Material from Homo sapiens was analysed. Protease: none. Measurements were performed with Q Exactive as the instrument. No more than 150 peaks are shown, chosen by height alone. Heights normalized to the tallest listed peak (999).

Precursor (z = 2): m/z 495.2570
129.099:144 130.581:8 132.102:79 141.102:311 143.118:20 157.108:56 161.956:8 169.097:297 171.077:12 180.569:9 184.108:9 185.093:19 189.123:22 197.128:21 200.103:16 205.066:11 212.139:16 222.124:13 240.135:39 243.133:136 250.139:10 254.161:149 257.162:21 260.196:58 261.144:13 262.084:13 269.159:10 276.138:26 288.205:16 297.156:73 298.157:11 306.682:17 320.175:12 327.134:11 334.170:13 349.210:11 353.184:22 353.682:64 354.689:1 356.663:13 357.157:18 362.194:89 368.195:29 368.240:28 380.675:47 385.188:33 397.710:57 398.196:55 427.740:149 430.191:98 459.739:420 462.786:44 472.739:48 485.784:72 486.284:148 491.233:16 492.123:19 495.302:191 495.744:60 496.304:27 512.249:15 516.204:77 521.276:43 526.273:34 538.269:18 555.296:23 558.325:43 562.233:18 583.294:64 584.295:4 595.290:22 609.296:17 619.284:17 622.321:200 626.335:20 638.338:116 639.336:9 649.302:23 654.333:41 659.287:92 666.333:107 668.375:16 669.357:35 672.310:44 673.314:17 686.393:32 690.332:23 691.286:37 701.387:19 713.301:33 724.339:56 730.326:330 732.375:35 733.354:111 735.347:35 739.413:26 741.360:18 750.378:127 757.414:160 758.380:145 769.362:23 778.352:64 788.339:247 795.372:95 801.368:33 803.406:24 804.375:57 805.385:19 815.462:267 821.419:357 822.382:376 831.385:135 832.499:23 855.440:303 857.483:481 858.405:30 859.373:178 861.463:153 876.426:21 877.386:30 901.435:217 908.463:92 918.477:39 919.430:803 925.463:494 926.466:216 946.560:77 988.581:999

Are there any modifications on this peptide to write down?
Yes, as follows: oxidation on M7.

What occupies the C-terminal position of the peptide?
L/I = leucine or isoleucine.

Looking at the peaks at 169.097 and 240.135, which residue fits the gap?
The step is 71.038; alanine (A) has residue mass 71.037 and matches it.

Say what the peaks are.
- y1, 132.102
- a2, 141.102
- b2, 169.097
- a3, 212.139
- b3-H2O, 222.124
- b3, 240.135
- y2, 260.196
- y4(2+), 261.144
- int(PAQ), 297.156
- int(PAQ) 13C, 298.157
- b4, 368.195
- y8-CH4SO(2+), 427.740
- y8(2+), 459.739
- int(PAQTN), 512.249
- y4, 521.276
- y5-CH4SO, 558.325
- b6, 583.294
- b6 13C, 584.295
- y5, 622.321
- b7-NH3, 713.301
- b7, 730.326
- y6-H2O, 732.375
- y6-NH3, 733.354
- y6, 750.378
- y7-H2O, 803.406
- y7, 821.419
- b8, 858.405
- y8-NH3, 901.435
- y8, 918.477

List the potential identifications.
APAQTNM(+15.99)KL [99%]